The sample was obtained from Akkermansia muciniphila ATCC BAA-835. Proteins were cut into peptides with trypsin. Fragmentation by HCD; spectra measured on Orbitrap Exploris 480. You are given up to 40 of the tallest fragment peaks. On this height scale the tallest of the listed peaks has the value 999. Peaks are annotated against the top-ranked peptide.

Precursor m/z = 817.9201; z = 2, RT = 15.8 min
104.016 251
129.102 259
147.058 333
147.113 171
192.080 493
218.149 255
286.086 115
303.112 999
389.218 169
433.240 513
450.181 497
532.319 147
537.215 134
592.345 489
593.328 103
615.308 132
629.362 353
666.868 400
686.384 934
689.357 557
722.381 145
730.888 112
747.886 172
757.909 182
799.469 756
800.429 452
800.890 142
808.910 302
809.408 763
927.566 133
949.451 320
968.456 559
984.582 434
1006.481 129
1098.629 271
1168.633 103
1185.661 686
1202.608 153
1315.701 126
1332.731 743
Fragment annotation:
m/z 147.113: y1
m/z 218.149: y2
m/z 433.240: y4
m/z 629.362: y6
m/z 686.384: y7
m/z 799.469: y8
m/z 927.566: y9
m/z 984.582: y10
m/z 1098.629: y11
m/z 1185.661: y12
m/z 593.328: y12^2
m/z 1332.731: y13
m/z 666.868: y13^2
m/z 303.112: b2
m/z 450.181: b3
m/z 537.215: b4
m/z 949.451: b8
m/z 1006.481: b9
m/z 1202.608: b11
m/z 129.102: y1-H2O
m/z 1168.633: y12-NH3
m/z 1315.701: y13-NH3
m/z 722.381: y14-NH3^2
m/z 286.086: b2-NH3
m/z 147.058: a1
m/z 808.910: precursor-H2O^2
m/z 809.408: precursor-NH3^2
ID: C(pam)QFSNGKLGPVSQAK, fair